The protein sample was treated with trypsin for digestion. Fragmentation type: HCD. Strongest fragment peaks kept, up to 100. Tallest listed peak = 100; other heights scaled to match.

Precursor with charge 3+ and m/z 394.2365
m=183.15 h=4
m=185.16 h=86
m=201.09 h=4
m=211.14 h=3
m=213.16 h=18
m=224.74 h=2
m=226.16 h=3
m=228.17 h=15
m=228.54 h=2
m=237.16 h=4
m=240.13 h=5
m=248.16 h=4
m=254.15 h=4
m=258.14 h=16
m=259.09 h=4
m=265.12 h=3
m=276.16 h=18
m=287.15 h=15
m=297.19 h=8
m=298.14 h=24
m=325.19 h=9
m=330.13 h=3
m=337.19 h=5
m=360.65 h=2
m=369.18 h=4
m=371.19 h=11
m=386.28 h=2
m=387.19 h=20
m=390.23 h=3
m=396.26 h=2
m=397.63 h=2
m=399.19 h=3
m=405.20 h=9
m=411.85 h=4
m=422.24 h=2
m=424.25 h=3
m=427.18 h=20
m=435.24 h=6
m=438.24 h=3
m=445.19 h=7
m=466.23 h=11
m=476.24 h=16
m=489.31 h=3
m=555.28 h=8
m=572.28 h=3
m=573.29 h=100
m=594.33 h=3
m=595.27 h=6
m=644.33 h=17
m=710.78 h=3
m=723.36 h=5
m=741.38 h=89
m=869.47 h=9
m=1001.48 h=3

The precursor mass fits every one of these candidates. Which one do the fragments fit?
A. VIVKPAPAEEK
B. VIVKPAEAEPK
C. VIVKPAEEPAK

The peptide is VIVKPAPAEEK (A).

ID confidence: almost certain, 99%
Peak annotations: a2 = 185.16 | int(AE) = 201.09 | b2 = 213.16 | int(KP) = 226.16 | int(VK) = 228.17 | int(APA) = 240.13 | y2-18 = 258.14 | int(EE) = 259.09 | y2 = 276.16 | y5^2+ = 287.15 | int(KPA) = 297.19 | int(PAE) = 298.14 | int(AEE) = 330.13 | int(PAPA) = 337.19 | int(APAE) = 369.18 | y7^2+ = 371.19 | y3-18 = 387.19 | int(VKPA) = 396.26 | y3 = 405.20 | int(PAEE) = 427.18 | y8^2+ = 435.24 | int(PAPAE) = 466.23 | y4 = 476.24 | y5-18 = 555.28 | y5 = 573.29 | int(PAPAEE) = 595.27 | y6 = 644.33 | y7-18 = 723.36 | y7 = 741.38 | y8 = 869.47